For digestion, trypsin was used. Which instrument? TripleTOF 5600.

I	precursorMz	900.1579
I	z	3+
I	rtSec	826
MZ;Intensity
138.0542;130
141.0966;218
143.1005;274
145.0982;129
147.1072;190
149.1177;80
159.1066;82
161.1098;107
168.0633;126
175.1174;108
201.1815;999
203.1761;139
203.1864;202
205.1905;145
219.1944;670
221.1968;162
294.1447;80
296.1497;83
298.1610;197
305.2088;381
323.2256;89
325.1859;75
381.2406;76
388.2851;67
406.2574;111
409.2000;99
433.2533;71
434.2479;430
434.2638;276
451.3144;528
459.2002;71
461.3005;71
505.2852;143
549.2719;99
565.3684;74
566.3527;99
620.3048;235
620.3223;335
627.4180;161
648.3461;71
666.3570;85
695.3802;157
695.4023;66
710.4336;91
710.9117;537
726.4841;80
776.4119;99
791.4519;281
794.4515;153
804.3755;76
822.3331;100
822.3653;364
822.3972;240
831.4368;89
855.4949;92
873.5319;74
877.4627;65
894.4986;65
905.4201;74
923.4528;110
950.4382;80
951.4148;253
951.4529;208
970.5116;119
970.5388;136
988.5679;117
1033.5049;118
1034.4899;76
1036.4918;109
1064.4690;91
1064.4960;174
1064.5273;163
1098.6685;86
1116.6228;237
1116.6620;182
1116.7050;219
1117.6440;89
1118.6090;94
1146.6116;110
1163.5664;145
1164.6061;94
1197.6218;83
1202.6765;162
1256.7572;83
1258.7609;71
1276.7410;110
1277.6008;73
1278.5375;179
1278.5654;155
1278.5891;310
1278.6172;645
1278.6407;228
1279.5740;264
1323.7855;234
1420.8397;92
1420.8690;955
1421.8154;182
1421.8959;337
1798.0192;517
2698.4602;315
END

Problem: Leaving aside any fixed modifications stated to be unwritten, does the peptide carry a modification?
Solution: Yes, the following: an iTRAQ 8-plex tag on the N-terminus, an iTRAQ 8-plex tag on K12 and an iTRAQ 8-plex tag on K16.

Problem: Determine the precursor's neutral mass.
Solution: By the relation M = (m/z − 1.00728) × 3, M is 2697.452 Da.

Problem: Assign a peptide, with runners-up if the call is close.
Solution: (itraq8)-EADSDELVDPPK(itraq8)VEDK(itraq8)
Conf.: almost certain

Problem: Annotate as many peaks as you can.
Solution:
mz,ion
451.3144,y1
566.3527,y2
695.3802,y3
794.4515,y4
1323.7855,y6
1420.8690,y7
434.2479,b1
505.2852,b2
620.3223,b3
822.3653,b5
951.4148,b6
1064.4960,b7
1163.5664,b8
1278.5891,b9
804.3755,b5-H2O
406.2574,a1
970.5388,int PPK(itraq8)VED
305.2088,tag ion

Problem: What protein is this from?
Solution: Endoplasmin homolog (Ahy_A07g034704, A0A445CCH7), residues 31 to 46.

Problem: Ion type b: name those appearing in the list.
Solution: b1, b2, b3, b5, b6, b7, b8 and b9.

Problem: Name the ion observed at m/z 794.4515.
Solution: m/z 794.4515 corresponds to y4, i.e. the last 4 residues (VEDK), charge 1+.